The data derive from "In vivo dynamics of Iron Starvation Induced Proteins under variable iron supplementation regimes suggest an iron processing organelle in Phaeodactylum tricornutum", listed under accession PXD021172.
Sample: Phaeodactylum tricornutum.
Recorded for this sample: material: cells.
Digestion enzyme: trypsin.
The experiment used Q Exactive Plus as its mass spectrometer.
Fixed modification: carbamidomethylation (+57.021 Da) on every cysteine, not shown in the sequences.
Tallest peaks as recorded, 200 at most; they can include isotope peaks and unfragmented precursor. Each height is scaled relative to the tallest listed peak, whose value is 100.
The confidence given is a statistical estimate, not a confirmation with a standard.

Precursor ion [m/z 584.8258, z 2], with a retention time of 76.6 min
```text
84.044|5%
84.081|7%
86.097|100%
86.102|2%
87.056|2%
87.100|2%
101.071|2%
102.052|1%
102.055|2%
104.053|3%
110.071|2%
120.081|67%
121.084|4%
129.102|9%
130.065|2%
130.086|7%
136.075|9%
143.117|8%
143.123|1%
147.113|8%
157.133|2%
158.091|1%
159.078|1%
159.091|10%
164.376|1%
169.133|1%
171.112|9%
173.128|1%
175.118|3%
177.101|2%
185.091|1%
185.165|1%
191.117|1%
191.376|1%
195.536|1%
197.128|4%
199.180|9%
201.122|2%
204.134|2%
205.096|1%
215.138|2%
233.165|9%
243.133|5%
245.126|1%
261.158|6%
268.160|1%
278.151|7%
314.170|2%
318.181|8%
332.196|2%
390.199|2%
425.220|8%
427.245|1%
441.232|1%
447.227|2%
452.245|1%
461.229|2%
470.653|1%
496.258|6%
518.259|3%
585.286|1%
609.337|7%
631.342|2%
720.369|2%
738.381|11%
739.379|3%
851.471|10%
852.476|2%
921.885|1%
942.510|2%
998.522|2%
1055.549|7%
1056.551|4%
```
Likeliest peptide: IGFLELAFMK
Posterior probability: 0.99
Lower-ranked matches: nothing close
Theoretical neutral mass: 1167.6362 Da
Error: +0.7 ppm
Share of listed intensity explained: 80%
Protein: Protein fucoxanthin chlorophyll a/c protein (PTTT1_LOCUS50574, A0A8J9X892)
Location: 127-136
Measured neutral mass: 1167.637 Da
Peptide ends: one end was not made by the enzyme
Labelled peaks: 84.044 -> imm(E-H2O) | 84.081 -> imm(K-NH3) | 86.097 -> imm(L/I) | 87.100 -> imm(L/I) iso1 | 102.055 -> imm(E) | 104.053 -> imm(M) | 120.081 -> imm(F) | 121.084 -> imm(F) iso1 | 129.102 -> y1-H2O | 130.086 -> y1-NH3 | 143.117 -> a2 | 147.113 -> y1 | 171.112 -> b2 | 177.101 -> GF-CO internal | 205.096 -> GF internal | 215.138 -> LE-CO internal | 233.165 -> FL-CO internal | 243.133 -> LE internal | 261.158 -> FL internal | 278.151 -> y2 | 314.170 -> ELA internal | 318.181 -> b3 | 332.196 -> LAF internal | 390.199 -> FLE internal | 425.220 -> y3 | 496.258 -> y4 | 609.337 -> y5 | 720.369 -> y6-H2O | 738.381 -> y6 | 739.379 -> y6 iso1 | 851.471 -> y7 | 852.476 -> y7 iso1 | 998.522 -> y8 | 1055.549 -> y9 | 1056.551 -> y9 iso1